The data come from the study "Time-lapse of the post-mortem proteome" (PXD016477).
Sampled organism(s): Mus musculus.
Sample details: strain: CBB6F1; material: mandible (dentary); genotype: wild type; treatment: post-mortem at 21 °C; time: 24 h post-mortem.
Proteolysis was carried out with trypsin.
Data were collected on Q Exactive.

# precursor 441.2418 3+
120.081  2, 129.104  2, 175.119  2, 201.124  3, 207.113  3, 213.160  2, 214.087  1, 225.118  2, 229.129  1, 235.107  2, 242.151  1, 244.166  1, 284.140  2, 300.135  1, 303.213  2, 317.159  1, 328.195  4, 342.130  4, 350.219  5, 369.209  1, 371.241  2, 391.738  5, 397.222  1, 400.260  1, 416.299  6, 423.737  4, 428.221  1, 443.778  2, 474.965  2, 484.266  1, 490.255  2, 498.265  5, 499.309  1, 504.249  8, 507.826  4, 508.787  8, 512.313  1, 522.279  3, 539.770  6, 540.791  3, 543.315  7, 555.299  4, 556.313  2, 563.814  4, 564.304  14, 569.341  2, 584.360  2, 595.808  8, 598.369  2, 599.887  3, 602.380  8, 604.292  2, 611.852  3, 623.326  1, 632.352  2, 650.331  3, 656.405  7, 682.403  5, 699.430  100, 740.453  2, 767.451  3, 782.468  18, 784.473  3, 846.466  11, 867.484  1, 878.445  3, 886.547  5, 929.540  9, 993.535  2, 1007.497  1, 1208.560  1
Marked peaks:
y5: 699.430
y6-CH4SO: 782.468
y6: 846.466
y7-CH4SO: 929.540
y4: 602.380
y9-H2O 2+: 595.808
y8-CH4SO 2+: 508.787
y3: 416.299
y5 2+: 350.219
y5-NH3: 682.403
y6-CH4SO 2+: 391.738
y6 2+: 423.737
y8 2+: 540.791
internal SF-CO: 207.113
y7: 993.535
y2: 303.213
internal PW: 284.140
imm. F: 120.081
y1: 175.119
internal SF: 235.107
b2: 242.151
internal PWI: 397.222
Candidate: IQSFM[+15.9949]PWIKR
P(correct): 99%
Alternatives: n/a
Molecular formula: C62H96N16O14S
Theoretical neutral mass: 1320.7013 Da
Bonds covered: 8 of 9
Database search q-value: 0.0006
From protein: Cathepsin G (Ctsg, P28293)
Organism: Mus musculus